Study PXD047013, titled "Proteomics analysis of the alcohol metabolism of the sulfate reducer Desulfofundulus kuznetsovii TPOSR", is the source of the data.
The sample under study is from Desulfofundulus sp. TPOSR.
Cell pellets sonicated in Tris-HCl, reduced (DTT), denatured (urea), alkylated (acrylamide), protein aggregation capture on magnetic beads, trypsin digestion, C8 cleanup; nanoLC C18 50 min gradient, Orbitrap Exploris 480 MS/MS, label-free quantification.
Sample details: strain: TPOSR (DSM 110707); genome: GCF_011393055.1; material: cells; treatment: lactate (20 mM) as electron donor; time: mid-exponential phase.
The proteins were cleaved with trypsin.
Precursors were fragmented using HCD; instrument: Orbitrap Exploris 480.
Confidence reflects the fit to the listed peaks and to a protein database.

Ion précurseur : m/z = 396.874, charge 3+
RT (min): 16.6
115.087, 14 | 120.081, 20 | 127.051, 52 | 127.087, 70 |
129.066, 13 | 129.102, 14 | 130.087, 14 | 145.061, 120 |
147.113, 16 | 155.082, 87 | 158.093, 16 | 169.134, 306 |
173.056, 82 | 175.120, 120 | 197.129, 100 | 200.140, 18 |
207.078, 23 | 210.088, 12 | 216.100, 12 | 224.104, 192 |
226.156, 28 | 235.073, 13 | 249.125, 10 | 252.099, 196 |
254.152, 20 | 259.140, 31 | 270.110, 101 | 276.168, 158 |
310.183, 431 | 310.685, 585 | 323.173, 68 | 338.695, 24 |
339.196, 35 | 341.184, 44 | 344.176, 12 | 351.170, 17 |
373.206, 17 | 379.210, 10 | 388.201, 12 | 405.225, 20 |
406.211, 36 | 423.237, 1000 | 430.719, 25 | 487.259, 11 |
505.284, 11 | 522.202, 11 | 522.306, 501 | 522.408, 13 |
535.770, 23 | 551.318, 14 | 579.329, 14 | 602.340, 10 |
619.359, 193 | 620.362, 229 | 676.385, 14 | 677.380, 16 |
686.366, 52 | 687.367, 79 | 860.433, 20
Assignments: y1-H2O = 129.10 | y1-NH3 = 130.09 | y1 = 147.11 | b2 = 216.10 | y5²⁺ = 276.17 | y7²⁺ = 373.21 | y8²⁺ = 430.72 | y9²⁺ = 487.26 | y10-NH3²⁺ = 535.77 | y5 = 551.32 | y8 = 860.43
First choice: TNIDGHAYGLK 0.90
Modifications: none; Elemental formula: C52H81N15O17; Calculated monoisotopic mass: 1187.5935 Da; Matched intensity: 6%; Cleavages seen: 5 of 10; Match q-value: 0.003; Residues whose order the peaks leave open: T1-N2, G5-H6, A7-L10
Probably mixed in: DGPVFTR/2 at m/z 396.21, with b2 = 173.06 | y1 = 175.12 | b3 = 270.11 | y3 = 423.24 | y4 = 522.31 | y5 = 619.36 | y6 = 676.39